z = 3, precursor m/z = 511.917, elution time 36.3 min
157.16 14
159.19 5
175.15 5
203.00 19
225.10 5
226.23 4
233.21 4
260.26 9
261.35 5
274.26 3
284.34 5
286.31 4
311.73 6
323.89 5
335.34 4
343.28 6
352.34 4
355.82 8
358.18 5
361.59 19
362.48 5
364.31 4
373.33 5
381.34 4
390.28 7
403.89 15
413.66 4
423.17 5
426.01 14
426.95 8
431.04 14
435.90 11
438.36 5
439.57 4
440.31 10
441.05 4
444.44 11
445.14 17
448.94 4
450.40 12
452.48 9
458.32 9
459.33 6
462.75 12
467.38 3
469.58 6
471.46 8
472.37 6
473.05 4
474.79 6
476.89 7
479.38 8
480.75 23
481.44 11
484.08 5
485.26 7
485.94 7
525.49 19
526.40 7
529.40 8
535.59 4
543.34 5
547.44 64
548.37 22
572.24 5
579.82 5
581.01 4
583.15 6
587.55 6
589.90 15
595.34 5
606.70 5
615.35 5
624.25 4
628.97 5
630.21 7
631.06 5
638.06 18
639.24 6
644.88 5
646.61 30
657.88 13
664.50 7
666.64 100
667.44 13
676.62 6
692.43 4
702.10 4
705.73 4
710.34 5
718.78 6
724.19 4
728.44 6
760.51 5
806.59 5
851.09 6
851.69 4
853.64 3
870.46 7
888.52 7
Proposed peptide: SDGPQKDC[Carbamidomethyl]VWTIK
Assignment confidence: 99%
Molecular formula: C66H104N18O22S; Backbone bonds with an ion: 7 of 12; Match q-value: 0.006; Residues the ladder does not order: S1-D2, P4-Q5, K6-D7, T11-K13
Ions assigned: 159.19: immonium W | 203.00: b2 | 260.26: y2 or b3 | 361.59: y3 | 362.48: y3 iso1 | 403.89: y6++ | 426.01: y10+++ | 435.90: b8-H2O++ | 452.48: y7-H2O++ | 525.49: y8++ | 547.44: y4 | 548.37: y4 iso1 | 638.06: b11++ or y10++ | 646.61: y5 | 666.64: y11++ | 728.44: b7 | 806.59: y6 | 888.52: b8

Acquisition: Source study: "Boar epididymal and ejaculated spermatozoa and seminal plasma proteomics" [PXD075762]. Sample species: Sus scrofa domesticus. Proteolysis: trypsin. These are CID spectra acquired on LTQ Orbitrap Velos. MS2 resolution: low (0.5 m/z tolerance).